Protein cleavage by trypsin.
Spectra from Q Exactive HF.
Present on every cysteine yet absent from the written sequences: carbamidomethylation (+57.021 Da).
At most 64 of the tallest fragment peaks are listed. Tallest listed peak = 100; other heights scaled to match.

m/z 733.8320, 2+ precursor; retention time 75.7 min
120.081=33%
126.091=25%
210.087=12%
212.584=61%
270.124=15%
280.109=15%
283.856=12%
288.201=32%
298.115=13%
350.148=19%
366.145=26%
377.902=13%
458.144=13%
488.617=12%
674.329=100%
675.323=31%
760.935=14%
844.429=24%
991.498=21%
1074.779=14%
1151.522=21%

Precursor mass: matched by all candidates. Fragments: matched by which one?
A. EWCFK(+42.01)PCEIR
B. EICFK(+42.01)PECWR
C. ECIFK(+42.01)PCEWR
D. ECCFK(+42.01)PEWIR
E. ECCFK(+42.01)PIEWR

A, namely EWCFK(+42.01)PCEIR. Matched b and y fragment ions: 5 for A, 0 for B, 0 for C, 1 for D and 0 for E.

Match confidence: almost certain
Assigned peaks:
ion	m/z
y_2	288.201
y_5	674.329
y_6	844.429
y_7	991.498
y_8	1151.522
b_2-H2O	298.115
b_3-H2O	458.144
imm F	120.081
imm K(ac)-NH3	126.091